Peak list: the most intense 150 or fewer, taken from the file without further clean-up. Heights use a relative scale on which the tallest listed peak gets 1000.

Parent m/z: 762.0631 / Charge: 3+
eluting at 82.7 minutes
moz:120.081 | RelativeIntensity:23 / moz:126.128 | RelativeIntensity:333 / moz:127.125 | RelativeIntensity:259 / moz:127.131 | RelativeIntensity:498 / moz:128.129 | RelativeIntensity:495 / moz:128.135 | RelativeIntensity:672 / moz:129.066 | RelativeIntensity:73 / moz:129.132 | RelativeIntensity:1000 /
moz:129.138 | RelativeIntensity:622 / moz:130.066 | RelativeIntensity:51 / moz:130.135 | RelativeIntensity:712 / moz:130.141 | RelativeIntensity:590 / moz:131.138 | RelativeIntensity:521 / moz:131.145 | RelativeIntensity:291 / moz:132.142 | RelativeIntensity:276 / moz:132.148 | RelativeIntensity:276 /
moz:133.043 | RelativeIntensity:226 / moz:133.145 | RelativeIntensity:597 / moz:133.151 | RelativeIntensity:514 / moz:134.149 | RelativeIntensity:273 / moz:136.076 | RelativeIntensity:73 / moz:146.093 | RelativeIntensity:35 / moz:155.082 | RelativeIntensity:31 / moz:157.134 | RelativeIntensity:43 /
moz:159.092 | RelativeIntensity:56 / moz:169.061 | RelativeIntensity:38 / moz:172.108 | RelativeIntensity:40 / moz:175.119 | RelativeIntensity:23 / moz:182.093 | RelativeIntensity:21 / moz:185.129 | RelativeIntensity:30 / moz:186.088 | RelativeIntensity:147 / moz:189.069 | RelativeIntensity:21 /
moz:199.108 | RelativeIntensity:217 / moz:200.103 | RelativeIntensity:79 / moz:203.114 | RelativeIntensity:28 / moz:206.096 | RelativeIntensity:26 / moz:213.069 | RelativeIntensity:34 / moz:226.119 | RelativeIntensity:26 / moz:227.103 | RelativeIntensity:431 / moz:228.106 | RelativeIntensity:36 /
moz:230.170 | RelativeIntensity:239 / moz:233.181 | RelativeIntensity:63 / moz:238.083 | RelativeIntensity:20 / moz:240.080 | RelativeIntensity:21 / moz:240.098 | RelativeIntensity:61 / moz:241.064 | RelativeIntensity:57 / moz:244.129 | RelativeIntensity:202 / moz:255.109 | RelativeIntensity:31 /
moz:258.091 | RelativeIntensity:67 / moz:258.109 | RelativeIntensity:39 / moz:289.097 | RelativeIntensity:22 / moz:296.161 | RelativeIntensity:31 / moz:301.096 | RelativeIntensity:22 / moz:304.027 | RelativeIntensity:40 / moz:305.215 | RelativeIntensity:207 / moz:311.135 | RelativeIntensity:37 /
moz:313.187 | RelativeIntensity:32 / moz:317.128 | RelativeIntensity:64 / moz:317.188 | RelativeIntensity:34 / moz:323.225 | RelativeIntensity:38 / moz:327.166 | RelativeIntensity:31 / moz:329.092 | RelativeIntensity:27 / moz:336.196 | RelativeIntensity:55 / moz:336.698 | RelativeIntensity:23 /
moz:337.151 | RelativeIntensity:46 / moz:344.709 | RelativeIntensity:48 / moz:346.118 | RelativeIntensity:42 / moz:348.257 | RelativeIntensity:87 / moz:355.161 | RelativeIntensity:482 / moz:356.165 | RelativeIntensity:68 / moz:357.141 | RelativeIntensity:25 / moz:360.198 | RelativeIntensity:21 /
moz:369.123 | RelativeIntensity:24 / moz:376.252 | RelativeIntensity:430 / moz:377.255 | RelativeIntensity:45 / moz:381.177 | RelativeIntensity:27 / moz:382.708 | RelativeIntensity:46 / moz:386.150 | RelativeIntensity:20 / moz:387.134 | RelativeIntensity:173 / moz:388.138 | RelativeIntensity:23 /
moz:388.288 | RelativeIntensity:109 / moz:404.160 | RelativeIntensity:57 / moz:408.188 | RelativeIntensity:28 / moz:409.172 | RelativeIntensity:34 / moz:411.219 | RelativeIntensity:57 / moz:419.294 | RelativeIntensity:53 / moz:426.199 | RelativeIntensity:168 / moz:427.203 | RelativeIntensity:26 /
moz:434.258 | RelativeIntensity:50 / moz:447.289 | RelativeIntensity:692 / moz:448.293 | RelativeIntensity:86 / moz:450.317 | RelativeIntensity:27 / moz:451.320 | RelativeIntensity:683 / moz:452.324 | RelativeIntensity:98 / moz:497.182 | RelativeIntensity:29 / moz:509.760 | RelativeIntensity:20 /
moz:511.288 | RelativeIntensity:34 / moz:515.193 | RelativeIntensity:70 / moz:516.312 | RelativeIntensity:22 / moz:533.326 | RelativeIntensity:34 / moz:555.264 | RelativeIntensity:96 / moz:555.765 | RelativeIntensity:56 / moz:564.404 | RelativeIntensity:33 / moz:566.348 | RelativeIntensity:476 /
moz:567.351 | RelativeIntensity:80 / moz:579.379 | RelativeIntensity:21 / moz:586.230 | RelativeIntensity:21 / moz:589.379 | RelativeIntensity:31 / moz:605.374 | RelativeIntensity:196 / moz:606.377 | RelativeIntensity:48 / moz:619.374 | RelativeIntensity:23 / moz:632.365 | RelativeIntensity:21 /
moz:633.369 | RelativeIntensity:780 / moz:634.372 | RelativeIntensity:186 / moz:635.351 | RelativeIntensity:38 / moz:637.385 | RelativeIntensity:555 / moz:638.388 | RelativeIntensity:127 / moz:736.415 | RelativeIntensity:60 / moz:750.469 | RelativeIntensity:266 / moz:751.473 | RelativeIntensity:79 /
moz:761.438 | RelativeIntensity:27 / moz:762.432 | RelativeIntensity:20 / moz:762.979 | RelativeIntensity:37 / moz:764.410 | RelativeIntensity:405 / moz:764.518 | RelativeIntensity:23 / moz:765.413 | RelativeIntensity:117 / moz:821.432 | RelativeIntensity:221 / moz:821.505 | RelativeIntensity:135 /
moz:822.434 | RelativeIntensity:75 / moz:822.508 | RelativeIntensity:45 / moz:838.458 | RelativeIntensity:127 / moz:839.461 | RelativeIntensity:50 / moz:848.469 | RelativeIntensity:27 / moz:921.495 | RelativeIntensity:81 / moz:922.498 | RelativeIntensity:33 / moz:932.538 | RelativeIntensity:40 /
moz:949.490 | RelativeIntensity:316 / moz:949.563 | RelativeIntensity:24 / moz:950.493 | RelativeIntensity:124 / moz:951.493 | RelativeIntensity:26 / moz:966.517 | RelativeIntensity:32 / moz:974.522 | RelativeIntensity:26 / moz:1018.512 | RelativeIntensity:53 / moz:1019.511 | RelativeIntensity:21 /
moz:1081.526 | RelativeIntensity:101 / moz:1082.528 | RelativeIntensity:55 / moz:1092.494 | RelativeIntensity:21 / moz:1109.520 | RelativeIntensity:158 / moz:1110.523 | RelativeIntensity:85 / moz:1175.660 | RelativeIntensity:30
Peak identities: reporter (126.128); reporter (127.125); reporter (127.131); reporter (128.129); reporter (128.135); reporter (129.132); reporter (129.138); reporter (130.135); reporter (130.141); reporter (131.138); reporter (131.145); reporter (132.142); reporter (132.148); immonium C(cam) (133.043); reporter (133.145); reporter (133.151); reporter (134.149); AL-CO internal (157.134); immonium W (159.092); QA-CO internal (172.108); AL internal (185.129); GQ internal (186.088); MG internal (189.069); PE-CO internal (199.108); QA internal (200.103); PE internal (227.103); PE internal isotope (228.106); EQ-H2O internal (240.098); C[+57.0215]P internal (258.091); EQ internal (258.109); QC[+57.0215] internal (289.097); intact tag (305.215); QAL internal (313.187); MGQ internal (317.128); PEQ-H2O internal (337.151); GQC[+57.0215] internal (346.118); a1 (348.257); PEQ internal (355.161); PEQ internal isotope (356.165); C[+57.0215]PE-H2O internal (369.123); b1 (376.252); b1 isotope (377.255); QC[+57.0215]P internal (386.150); C[+57.0215]PE internal (387.134); C[+57.0215]PE internal isotope (388.138); a2 (419.294); PEQA internal (426.199); PEQA internal isotope (427.203); b2 (447.289); b2 isotope (448.293); y1 (451.320); y1 isotope (452.324); QC[+57.0215]PE internal (515.193); y2 (566.348); y2 isotope (567.351); a3 (605.374); a3 isotope (606.377); y3-H2O (619.374); b3 (633.369); b3 isotope (634.372); y3 (637.385); y3 isotope (638.388); a4 (736.415); y4 (750.469); y4 isotope (751.473); b4 (764.410); b4 isotope (765.413); b5 (821.432); y5 (821.505); b5 isotope (822.434); y5 isotope (822.508); a6 (921.495); a6 isotope (922.498); y6-NH3 (932.538); b6 (949.490); y6 (949.563); b6 isotope (950.493); b6 2nd isotope (951.493); a7 (1081.526); a7 isotope (1082.528); b7-NH3 (1092.494); b7 (1109.520); b7 isotope (1110.523); y8 (1175.660)
Assignment: [+304.2071]-AAWMGQC[+57.0215]PEQALADK[+304.2071] - 0.99
PTMs: a TMTpro tag on the N-terminus, carbamidomethylation on C7 and a TMTpro tag on K15; Calculated mass: 2283.1637 Da; Backbone bonds with an ion: 13 of 14; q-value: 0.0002; Measured neutral mass: 2283.167 Da

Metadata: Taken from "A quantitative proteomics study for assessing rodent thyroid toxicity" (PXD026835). The origin of the sample is Rattus norvegicus. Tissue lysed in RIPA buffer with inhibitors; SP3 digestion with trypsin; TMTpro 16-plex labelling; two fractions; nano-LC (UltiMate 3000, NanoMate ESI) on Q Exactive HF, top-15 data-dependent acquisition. Sample conditions: strain: Wistar (RjHan:WI), male; material: liver; fraction: 1. The digest was prepared with trypsin. Precursors were fragmented using HCD; instrument: Q Exactive HF.